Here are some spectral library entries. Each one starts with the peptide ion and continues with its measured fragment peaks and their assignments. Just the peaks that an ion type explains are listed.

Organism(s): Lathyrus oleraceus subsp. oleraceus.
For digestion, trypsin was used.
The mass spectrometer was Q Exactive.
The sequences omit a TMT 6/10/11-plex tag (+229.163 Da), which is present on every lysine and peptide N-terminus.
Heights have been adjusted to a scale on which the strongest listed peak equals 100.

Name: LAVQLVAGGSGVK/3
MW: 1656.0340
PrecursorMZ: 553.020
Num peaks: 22
171.113 2 int AV
230.170 33 cleaved tag
315.259 5 a1
343.254 13 b1
376.275 46 y1
386.296 2 a2
414.291 28 b2
475.344 10 y2
485.365 4 a3
513.360 42 b3
532.365 15 y3
613.424 7 a4
619.396 7 y4
641.418 100 b4
658.405 3 y5-H2O
676.418 7 y5
726.506 4 a5
733.440 13 y6
754.502 40 b5
786.467 2 y7-H2O
804.479 12 y7
853.570 3 b6
Chance of being right: 0.99

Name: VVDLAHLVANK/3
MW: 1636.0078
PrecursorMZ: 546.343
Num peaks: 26
110.072 100 immonium H
181.109 1 int AH-CO
185.165 3 int LV-CO
209.104 2 int AH
213.160 2 int LV
223.155 5 int HL-CO
230.170 39 cleaved tag
251.150 4 int HL
301.244 9 a1
322.187 3 int LAH
329.238 12 b1
376.276 13 y1
428.307 7 b2
473.294 2 y2-NH3
490.319 16 y2
543.334 83 b3
561.356 33 y3
628.423 4 a4
643.399 1 y4-NH3
656.418 57 b4
660.424 29 y4
699.460 9 a5
727.455 96 b5
773.508 12 y5
836.520 8 a6
864.516 19 b6
Chance of being right: 0.99

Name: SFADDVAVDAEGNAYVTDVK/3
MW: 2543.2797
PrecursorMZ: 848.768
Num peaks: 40
136.076 8 immonium Y
143.118 3 int VA-CO
159.077 5 int AD-CO
171.113 4 int VA
172.072 5 int GN
186.087 3 int NA
187.071 8 int AD
187.108 2 int DV-CO
201.087 4 int AE
207.113 2 int AY-CO
215.102 5 int DV
217.082 2 int TD
230.170 26 cleaved tag
235.108 2 int AY
235.144 3 int YV-CO
243.107 7 int GNA
263.139 2 int YV
286.139 9 int DVA
316.113 3 int DAE
317.202 5 b1
349.151 2 int NAY
376.275 29 y1
436.276 3 a2
464.269 6 b2
475.344 42 y2
535.308 6 b3
590.371 16 y3
650.334 17 b4
691.418 30 y4
765.361 100 b5
790.488 19 y5
836.436 4 a6
864.430 67 b6
917.461 2 b7-H2O
935.467 69 b7
953.551 13 y6
1024.589 3 y7
1034.532 12 b8
1149.562 16 b9
1591.751 5 b14
Chance of being right: 0.99

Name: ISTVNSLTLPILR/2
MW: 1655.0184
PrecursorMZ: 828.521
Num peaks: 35
112.087 4 immonium R-NH3
158.092 7 y1-NH3
175.119 28 y1
230.170 100 cleaved tag
271.176 10 y2-NH3
288.203 4 y2
315.259 28 a1
324.228 5 int LPI
343.254 24 b1
430.286 15 b2
481.314 14 y4-NH3
498.340 17 y4
503.338 6 a3
513.325 6 b3-H2O
531.334 18 b3
602.407 4 a4
611.425 7 y5
630.402 16 b4
712.471 6 y6
744.445 16 b5
803.487 5 a6
813.464 6 b6-H2O
825.554 5 y7
831.478 17 b6
912.587 9 y8
926.552 4 b7-H2O
944.563 7 b7
1026.631 12 y9
1027.601 10 b8-H2O
1045.608 14 b8
1125.700 8 y10
1158.702 4 b9
1226.749 8 y11
1313.780 32 y12
1656.031 50 parent
Chance of being right: 0.99

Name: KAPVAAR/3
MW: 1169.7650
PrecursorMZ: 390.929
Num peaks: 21
112.087 8 immonium R-NH3
158.092 20 y1-NH3
175.119 59 y1
229.129 7 y2-NH3
230.170 100 cleaved tag
246.156 6 y2
268.165 15 int APV
294.217 16 b1++
300.166 9 y3-NH3
317.193 7 y3
339.203 10 int APVA
378.262 11 b3++
496.288 11 y5-NH3
513.314 30 y5
559.433 66 a1
584.351 12 y6
630.469 36 a2
658.464 50 b2
826.591 71 a4
854.585 47 b4
925.625 27 b5
Chance of being right: 0.99